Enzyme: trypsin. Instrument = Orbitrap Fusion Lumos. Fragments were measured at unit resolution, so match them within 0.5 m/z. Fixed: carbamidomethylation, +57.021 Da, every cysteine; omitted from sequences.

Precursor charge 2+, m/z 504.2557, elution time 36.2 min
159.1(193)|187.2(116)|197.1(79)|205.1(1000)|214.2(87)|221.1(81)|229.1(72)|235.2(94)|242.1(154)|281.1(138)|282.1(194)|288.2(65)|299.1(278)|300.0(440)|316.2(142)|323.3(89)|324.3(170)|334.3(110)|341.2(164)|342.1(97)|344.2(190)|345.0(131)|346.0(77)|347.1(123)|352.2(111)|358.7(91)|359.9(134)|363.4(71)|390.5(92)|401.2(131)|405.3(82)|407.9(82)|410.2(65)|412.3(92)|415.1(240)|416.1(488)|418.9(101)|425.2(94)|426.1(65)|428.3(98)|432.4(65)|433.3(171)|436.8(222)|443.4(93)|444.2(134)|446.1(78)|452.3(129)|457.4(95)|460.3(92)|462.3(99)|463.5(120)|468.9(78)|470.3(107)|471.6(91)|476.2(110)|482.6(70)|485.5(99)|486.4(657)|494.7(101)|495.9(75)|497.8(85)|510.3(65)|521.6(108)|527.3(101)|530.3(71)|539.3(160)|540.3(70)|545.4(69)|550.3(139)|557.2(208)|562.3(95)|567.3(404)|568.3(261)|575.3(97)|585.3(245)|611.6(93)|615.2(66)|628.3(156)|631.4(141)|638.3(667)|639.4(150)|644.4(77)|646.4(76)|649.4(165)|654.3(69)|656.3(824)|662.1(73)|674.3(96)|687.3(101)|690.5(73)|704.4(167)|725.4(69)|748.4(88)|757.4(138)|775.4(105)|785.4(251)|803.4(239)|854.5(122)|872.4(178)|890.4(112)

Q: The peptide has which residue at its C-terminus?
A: V, that is, valine.

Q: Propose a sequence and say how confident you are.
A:
1. QLVEDAFSV | 99%

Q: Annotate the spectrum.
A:
- y2-H2O, 187.2
- y2, 205.1
- a2, 214.2
- b2, 242.1
- b3-H2O, 323.3
- b3-NH3, 324.3
- b3, 341.2
- y3, 352.2
- b4-H2O, 452.3
- b4, 470.3
- b5-H2O, 567.3
- b5, 585.3
- b6-H2O, 638.3
- b6-H2O isotope, 639.4
- b6, 656.3
- b7-H2O, 785.4
- b7, 803.4
- b8-H2O, 872.4
- b8, 890.4

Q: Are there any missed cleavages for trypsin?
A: No site was missed.

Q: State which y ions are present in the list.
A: y2 and y3.

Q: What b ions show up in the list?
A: b2, b3, b4, b5, b6, b7 and b8.

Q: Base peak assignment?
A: At m/z 205.1 the ion is y2, which denotes the last 2 residues (SV), charge 1+.